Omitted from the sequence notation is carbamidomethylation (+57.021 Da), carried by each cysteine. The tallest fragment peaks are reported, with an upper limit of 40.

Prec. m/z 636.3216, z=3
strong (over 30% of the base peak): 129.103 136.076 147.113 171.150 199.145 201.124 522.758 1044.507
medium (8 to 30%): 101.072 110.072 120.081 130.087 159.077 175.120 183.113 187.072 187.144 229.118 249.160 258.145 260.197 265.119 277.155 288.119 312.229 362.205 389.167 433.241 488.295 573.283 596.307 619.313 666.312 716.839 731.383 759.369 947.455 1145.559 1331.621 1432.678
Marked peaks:
y9	1044.507
a2	171.150
b2	199.145
immonium Y	136.076
y9++	522.758
y1	175.120
internal LY-CO	249.160
y13++	716.839
y10	1145.559
y10++	573.283
internal TGE	288.119
y4	488.295
immonium Q	101.072
y8	947.455
b3	312.229
y6	731.383
internal TG	159.077
internal LY	277.155
internal YT	265.119
y12	1331.621
y12++	666.312
internal GE	187.072
y13	1432.678
internal TGET	389.167
Suggested sequence: VVLYTGETPSEQDQGKR (almost certain, 99%)
Error: -0.1 ppm | Cleavages seen: 10 of 16 | Protein: Large ribosomal subunit protein bL32m (MRPL32, Q9BYC8)

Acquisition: The biological material was derived from Homo sapiens. Experimental condition: material: liver tissue; method: LC-MS/MS, Q Exactive HF. For these spectra the fragmentation method was HCD.